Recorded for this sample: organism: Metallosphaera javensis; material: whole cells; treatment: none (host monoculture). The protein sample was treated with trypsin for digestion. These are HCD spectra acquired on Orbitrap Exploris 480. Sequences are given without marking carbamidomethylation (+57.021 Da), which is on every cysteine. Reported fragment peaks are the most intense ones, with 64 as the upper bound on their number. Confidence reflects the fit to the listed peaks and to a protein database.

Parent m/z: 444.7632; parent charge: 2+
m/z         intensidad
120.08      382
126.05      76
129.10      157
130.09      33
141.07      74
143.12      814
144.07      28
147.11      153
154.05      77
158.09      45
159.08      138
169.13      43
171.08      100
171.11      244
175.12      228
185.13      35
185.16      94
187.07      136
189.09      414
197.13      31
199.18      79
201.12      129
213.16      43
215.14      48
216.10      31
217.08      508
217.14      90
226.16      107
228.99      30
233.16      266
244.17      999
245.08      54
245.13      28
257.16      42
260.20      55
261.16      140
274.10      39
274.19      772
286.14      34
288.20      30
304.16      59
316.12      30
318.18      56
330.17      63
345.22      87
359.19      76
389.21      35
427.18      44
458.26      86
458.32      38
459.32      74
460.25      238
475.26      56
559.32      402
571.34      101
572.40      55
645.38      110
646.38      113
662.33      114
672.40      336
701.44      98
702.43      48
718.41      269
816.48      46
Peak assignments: 147.11 y1+, 244.17 y2+, 359.19 y3+, 458.26 y4+, 571.34 y5+, 718.41 y6+, 171.11 b2+, 318.18 b3+, 129.10 y1-H2O+, 130.09 y1-NH3+, 226.16 y2-H2O+, 143.12 a2+, 475.26 int(FIVD), 120.08 immonium F
Rank 1: AVFIVDPK, probability 99%
Chemical formula: C43H69N9O11
Error: +0.2 ppm
Share of listed intensity explained: 37%
Cleavages seen: 6 of 7
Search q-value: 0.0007
Neutral mass: 887.512 Da
Residues the ladder does not order: A1-V2